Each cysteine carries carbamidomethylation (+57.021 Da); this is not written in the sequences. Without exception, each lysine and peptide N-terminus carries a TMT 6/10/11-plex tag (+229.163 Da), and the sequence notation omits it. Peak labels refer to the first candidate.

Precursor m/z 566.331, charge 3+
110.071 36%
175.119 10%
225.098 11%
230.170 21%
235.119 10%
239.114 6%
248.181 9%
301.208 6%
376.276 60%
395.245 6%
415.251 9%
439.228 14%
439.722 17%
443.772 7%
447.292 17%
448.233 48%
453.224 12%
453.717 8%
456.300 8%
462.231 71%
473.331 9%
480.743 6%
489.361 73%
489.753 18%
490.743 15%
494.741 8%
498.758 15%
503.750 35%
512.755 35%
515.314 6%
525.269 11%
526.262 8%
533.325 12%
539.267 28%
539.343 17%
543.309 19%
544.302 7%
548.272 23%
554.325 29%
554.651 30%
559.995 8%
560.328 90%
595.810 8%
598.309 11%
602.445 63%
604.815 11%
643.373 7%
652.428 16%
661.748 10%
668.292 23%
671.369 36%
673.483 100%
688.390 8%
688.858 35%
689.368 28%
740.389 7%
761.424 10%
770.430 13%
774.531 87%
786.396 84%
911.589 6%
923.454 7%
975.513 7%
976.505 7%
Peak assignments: 376.276 y1, 489.361 y2, 602.445 y3, 673.483 y4, 774.531 y5, 911.589 y6, 456.300 y6(2+), 301.208 b1, 415.251 b2, 543.309 b3, 671.369 b4, 786.396 b5, 923.454 b6, 462.231 b6(2+), 512.755 b7(2+), 548.272 b8(2+), 604.815 b9(2+), 447.292 y6-H2O(2+), 453.224 b6-H2O(2+), 453.717 b6-NH3(2+), 503.750 b7-H2O(2+), 539.267 b8-H2O(2+), 595.810 b9-H2O(2+), 515.314 a3, 643.373 a4, 560.328 parent-H2O(3+), 239.114 internal HT, 110.071 Imm-H, 230.170 tag ion
Ranking: {"ANQQN(+0.98)HTALLK": "high, 99%"}
Modified residues: deamidation on N5
Elemental formula: C68[13C]8H127N19[15N]2O22
Share of listed intensity explained: 66%
Protein match: Uncharacterized protein (CHLRE_10g459250v5, A8I0Y2)
Location: 22-32
Taxon: Chlamydomonas reinhardtii
Order taken from the database: none

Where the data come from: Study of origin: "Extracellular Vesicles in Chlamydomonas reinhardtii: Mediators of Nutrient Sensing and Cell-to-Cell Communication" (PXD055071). Source species: Chlamydomonas reinhardtii. Sample details: material: extracellular vesicles from culture medium. The proteins underwent trypsin digestion. Instrument used: Orbitrap Fusion. Fragmentation used: HCD.